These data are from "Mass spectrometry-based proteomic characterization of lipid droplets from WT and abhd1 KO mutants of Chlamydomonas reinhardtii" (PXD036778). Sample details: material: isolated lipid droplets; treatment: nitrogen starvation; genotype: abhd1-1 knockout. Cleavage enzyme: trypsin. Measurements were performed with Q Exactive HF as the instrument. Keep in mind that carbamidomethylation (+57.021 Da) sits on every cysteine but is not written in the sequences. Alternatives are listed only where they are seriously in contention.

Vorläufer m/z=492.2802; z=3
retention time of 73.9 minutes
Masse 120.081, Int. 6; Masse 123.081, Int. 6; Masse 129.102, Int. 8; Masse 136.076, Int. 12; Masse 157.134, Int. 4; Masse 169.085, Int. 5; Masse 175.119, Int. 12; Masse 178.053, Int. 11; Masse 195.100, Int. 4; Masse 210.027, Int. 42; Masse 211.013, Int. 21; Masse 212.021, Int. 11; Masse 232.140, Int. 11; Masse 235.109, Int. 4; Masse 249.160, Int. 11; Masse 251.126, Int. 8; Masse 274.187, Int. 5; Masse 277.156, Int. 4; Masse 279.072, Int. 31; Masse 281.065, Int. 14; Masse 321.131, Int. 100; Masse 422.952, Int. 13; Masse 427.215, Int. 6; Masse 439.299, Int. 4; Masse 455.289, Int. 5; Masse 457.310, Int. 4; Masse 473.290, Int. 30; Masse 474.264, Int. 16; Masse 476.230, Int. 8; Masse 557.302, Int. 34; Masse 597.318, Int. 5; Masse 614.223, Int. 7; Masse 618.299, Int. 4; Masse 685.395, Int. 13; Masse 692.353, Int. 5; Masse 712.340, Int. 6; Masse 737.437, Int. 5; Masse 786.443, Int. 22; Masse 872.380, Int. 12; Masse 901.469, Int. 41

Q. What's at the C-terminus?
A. Arginine (R)

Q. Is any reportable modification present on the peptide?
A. The answer is no.

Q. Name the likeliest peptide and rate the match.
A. IAYLLDTKGPEVR [confident, 99%]

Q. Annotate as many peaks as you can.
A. 136.076 imm Y | 157.134 a2 | 175.119 y1 | 274.187 y2 | 557.302 y5 | 685.395 y6 | 786.443 y7 | 901.469 y8

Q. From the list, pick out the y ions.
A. y1, y2, y5, y6, y7 and y8.

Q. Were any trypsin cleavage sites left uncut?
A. The chain stayed uncut after K8, which makes 1.

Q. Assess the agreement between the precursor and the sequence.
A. By calculation the m/z is 492.2803, which means an error of -0.2 ppm.

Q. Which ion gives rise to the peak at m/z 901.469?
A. m/z: 901.469 | Ion: y8 | Description: the last 8 residues (DTKGPEVR), charge 1+